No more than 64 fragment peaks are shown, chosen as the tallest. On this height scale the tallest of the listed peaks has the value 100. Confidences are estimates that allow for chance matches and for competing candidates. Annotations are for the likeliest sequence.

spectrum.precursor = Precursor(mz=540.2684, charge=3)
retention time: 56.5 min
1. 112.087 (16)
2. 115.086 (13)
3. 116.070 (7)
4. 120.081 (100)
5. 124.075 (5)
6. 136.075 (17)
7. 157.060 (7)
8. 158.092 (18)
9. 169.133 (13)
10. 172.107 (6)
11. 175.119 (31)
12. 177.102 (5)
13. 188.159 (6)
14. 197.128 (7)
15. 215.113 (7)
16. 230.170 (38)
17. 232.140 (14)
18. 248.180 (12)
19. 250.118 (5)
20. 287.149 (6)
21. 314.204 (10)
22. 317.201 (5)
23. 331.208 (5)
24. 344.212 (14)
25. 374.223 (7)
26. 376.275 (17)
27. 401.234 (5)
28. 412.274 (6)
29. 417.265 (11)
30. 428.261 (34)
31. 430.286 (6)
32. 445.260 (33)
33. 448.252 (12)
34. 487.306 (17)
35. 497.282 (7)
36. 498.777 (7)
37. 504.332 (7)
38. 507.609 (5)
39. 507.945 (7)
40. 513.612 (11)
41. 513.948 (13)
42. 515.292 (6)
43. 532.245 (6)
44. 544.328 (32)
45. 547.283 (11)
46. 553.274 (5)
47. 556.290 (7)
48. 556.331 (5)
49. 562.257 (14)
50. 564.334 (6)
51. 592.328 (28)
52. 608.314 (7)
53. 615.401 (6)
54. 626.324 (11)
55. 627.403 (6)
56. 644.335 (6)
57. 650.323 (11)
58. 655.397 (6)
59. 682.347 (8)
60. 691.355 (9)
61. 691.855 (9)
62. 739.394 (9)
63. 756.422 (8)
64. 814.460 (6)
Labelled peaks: y1 +R at 175.12, y2 +G at 232.14, y3 +V at 331.21, y4 +P at 428.26, b1 +[TMT6plex]-N at 344.21, b2 +T at 445.26, b3 +F at 592.33, b4 +F at 739.39, b5++ +R at 448.25, y1-NH3 at 158.09, y2-NH3 at 215.11, y5-H3PO4 at 497.28, y6-H3PO4 at 626.32, b7-H3PO4++ at 547.28, a2 at 417.27, a3 at 564.33, parent-H3PO4+++ at 507.61, internal-PV-CO at 169.13, internal-PV at 197.13, imm. R-NH3 at 112.09, imm. F at 120.08, intact tag at 230.17, parent-H3PO4+++ 13C at 507.95
Plausible peptides:
1. [TMT6plex]-NTFFRES[Phospho]PVGR: almost certain, 99%
Modified residues: a TMT 6/10/11-plex tag on the N-terminus and phosphorylation on S7; Chemical formula: C66[13C]4H109N19[15N]O22P; Mass error: -2.1 ppm; Share of listed intensity explained: 55%; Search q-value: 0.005; From protein: Periphilin-1 (PPHLN1, Q8NEY8); Position in protein: 127-137; Precursor neutral mass: 1617.783 Da

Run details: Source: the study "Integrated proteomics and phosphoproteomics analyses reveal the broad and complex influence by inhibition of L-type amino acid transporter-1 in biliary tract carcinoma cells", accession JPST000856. Organism of origin: Homo sapiens. Recorded for this sample: strain: KKU-213; material: biliary tract cancer cells; extract: IMAC phosphopeptide enrichment. Protease used: trypsin. Spectra from Q Exactive.